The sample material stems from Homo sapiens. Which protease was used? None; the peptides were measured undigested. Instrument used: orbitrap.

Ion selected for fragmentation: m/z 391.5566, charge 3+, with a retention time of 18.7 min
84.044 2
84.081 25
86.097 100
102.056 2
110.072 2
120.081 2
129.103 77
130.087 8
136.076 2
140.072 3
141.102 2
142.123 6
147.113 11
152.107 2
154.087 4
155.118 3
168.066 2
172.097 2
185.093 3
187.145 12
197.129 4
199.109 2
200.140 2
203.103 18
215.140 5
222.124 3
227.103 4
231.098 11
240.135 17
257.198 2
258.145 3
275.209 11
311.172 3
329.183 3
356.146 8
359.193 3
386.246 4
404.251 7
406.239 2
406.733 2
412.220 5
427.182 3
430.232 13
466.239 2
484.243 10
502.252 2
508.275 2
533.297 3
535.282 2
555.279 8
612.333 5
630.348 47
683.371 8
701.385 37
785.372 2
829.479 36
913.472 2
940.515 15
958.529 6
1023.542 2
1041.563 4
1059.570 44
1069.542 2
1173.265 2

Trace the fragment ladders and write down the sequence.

Taking the precursor at m/z 391.5566 with its charge of 3+, we get a neutral mass of 1171.648 Da.

The y-ion series, read from the C-terminus, with a start of 19.018 (water plus a proton):
y1 147.113: +128.095 = K
y2 275.209: +128.096 = K
y3 404.251: +129.042 = E
y4 533.297: +129.046 = E
y5 630.348: +97.051 = P
y6 701.385: +71.037 = A
y7 829.479: +128.094 = K
y8 958.529: +129.050 = E
y9 1059.570: +101.041 = T
Last y ion to whole peptide (MH+): 113.09 = L/I

For the matched peptide, ITEKAPEEKK, the calculated mass is 1171.645 Da. Telling L from I takes more than these masses.

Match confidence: 99%
Fragment annotation: [(84.044, "Imm-E-H2O"), (84.081, "Imm-K-NH3"), (86.097, "Imm-L/I"), (102.056, "Imm-E"), (129.103, "y1-H2O"), (130.087, "y1-NH3"), (147.113, "y1"), (187.145, "a2"), (197.129, "b2-H2O"), (199.109, "internal-PE-CO"), (200.140, "internal-KA"), (203.103, "internal-TE-CO"), (215.140, "b2"), (227.103, "internal-PE"), (231.098, "internal-TE"), (257.198, "y2-H2O"), (258.145, "y4-H2O²⁺"), (275.209, "y2"), (311.172, "internal-EKA-H2O"), (329.183, "internal-EKA"), (356.146, "internal-PEE"), (359.193, "internal-TEK"), (404.251, "y3"), (406.239, "y7-H2O²⁺"), (406.733, "y7-NH3²⁺"), (427.182, "internal-APEE"), (430.232, "internal-TEKA"), (484.243, "internal-PEEK"), (533.297, "y4"), (612.333, "y5-H2O"), (630.348, "y5"), (683.371, "y6-H2O"), (701.385, "y6"), (829.479, "y7"), (940.515, "y8-H2O"), (958.529, "y8"), (1041.563, "y9-H2O"), (1059.570, "y9")]